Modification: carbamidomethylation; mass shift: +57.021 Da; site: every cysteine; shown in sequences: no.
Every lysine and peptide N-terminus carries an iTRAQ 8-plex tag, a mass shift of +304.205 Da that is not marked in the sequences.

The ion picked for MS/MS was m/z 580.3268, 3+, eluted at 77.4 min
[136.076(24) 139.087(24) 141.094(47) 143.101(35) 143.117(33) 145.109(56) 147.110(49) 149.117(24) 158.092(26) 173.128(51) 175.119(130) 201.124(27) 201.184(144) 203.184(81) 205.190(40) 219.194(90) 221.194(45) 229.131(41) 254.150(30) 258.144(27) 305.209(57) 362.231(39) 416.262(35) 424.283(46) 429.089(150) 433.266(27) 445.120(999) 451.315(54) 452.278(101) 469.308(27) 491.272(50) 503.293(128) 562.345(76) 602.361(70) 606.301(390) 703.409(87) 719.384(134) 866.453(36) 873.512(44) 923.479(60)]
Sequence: GEDLFGLTVSAVAR
Est. probability: 0.99
Close rivals: none found
Theoretical neutral mass: 1737.9568 Da
Precursor error: +1.0 ppm
Share of listed intensity explained: 37%
Bond coverage: 11 of 13
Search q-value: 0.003
Observed mass: 1737.959 Da
Residues the ladder does not order: A11-A13
Ions assigned:
[136.076(24) [?] 139.087(24) [?] 141.094(47) [?] 143.101(35) [?] 143.117(33) [?] 145.109(56) [?] 147.110(49) [?] 149.117(24) [?] 158.092(26) [y1-NH3] 173.128(51) [?] 175.119(130) [y1] 201.124(27) [?] 201.184(144) [?] 203.184(81) [?] 205.190(40) [?] 219.194(90) [?] 221.194(45) [?] 229.131(41) [y2-NH3] 254.150(30) [?] 258.144(27) [VSA internal] 305.209(57) [tag ion] 362.231(39) [b1] 416.262(35) [y4] 424.283(46) [?] 429.089(150) [?] 433.266(27) [?] 445.120(999) [?] 451.315(54) [?] 452.278(101) [?] 469.308(27) [?] 491.272(50) [b2] 503.293(128) [y5] 562.345(76) [?] 602.361(70) [y6] 606.301(390) [b3] 703.409(87) [y7] 719.384(134) [b4] 866.453(36) [b5] 873.512(44) [y9] 923.479(60) [b6]]

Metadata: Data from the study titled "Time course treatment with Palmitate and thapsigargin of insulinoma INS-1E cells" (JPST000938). The sample analysed here came from Rattus rattus. Conditions of this sample: material: INS-1E insulinoma cells; strain: INS-1E. The peptides come from proteins digested with trypsin. The fragmentation method was HCD, and the measurements were made on LTQ Orbitrap Velos.